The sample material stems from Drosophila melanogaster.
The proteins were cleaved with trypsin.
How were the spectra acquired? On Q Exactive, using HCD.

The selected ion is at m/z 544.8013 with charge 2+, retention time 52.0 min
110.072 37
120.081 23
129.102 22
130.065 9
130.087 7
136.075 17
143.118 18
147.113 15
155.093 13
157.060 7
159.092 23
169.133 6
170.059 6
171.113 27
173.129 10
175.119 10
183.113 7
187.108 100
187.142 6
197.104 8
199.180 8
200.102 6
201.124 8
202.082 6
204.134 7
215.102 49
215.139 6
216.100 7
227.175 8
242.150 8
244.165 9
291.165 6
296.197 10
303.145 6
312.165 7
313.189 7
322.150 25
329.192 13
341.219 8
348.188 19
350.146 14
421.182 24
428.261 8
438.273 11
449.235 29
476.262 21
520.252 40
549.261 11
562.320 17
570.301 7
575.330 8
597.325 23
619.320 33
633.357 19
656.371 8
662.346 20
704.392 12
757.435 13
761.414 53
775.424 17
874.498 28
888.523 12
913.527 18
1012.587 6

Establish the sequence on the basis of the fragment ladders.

The precursor at m/z 544.8013 with charge 2+ has a neutral mass of 1087.588 Da.

y-ion series, C-terminus onward, starting at 19.018 (water plus a proton):
y1 147.113: +128.095 = K
y2 204.134: +57.021 = G
y3 291.165: +87.031 = S
y4 348.188: +57.023 = G
y5 449.235: +101.047 = T
y6 562.320: +113.085 = L/I
y7 633.357: +71.037 = A
y8 704.392: +71.035 = A
y9 761.414: +57.022 = G
y10 874.498: +113.084 = L/I
Between the last y ion and the whole peptide (MH+): 214.10 = a gap that may be D + V (this step gives no order)

Partial sequence: (214.10 Da)LGAALTGSGK. Mass does not tell L from I, so L stands for either.

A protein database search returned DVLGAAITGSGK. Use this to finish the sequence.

214.10 Da is DV, whose residues add up to 214.095.
Calculated mass 1087.587 Da; observed 1087.588 Da.

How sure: 99%
Peak labels:
* 129.102 = y(1)-H2O
* 130.087 = y(1)-NH3
* 147.113 = y(1)
* 187.108 = a(2)
* 200.102 = int GAA
* 202.082 = int GSG
* 204.134 = y(2)
* 215.102 = b(2)
* 242.150 = int LGA
* 291.165 = y(3)
* 313.189 = int LGAA
* 341.219 = int VLGA
* 348.188 = y(4)
* 449.235 = y(5)
* 562.320 = y(6)
* 633.357 = y(7)
* 704.392 = y(8)
* 761.414 = y(9)
* 874.498 = y(10)